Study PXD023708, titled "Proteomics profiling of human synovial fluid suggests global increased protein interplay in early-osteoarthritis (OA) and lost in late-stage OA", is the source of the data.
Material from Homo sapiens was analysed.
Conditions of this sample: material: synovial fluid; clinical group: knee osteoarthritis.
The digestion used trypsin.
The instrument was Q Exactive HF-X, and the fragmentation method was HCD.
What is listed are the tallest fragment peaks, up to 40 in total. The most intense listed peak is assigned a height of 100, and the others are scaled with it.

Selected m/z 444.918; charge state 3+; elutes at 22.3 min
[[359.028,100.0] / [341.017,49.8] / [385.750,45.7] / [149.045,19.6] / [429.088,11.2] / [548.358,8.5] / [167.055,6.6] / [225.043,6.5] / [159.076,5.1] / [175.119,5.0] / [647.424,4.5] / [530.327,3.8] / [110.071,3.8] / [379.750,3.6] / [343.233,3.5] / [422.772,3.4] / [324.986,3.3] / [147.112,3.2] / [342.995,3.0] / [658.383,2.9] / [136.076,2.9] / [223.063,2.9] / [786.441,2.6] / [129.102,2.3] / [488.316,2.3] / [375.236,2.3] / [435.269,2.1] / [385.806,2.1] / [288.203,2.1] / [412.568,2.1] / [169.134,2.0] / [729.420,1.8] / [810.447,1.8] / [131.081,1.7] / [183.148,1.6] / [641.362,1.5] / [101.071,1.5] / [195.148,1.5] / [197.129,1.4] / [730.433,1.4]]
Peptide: PPTVQNAHILSR
Est. probability: 0.45
Fragment matches: imm Q 101.071 | imm H 110.071 | y1 175.119 | y3 375.236 | y11+++ 412.568 | y4 488.316 | y7 810.447